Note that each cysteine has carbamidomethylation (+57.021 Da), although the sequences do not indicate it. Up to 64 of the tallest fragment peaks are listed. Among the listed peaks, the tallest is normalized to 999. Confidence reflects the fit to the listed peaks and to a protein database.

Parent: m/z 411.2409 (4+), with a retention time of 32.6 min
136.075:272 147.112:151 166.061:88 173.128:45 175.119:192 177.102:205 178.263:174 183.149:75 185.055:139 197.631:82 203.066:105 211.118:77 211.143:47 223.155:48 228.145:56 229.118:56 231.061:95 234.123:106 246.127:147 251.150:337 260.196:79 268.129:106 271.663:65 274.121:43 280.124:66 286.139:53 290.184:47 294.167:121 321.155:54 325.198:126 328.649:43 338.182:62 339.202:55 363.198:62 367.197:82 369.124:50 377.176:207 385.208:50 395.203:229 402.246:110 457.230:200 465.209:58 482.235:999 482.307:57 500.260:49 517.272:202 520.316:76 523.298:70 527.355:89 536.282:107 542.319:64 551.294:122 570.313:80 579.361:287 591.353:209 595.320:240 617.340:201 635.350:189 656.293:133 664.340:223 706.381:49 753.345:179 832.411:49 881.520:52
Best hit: ARPPEPLSSKPPLPR, 0.90
Monoisotopic mass: 1640.9362 Da; Error: -1.1 ppm; Cleavages seen: 7 of 14; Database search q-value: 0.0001; Measured neutral mass: 1640.934 Da
Fragment ions: {"y1": 175.119, "b2-17": 211.118, "b2": 228.145, "y5^2": 290.184, "b3": 325.198, "y4": 482.307, "a5": 523.298, "b5": 551.294, "y5": 579.361, "y8": 881.520}
Probably co-isolated: IHPTSVISGYR (3+, m/z 410.56): b2 251.150, y2 338.182, y3 395.203, y4 482.235, b5 536.282, y5 595.320, b6 635.350

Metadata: The sample: organism: Papio (baboon). Cleavage enzyme: trypsin. Tandem mass spectra were obtained on Orbitrap Fusion Lumos by means of HCD fragmentation.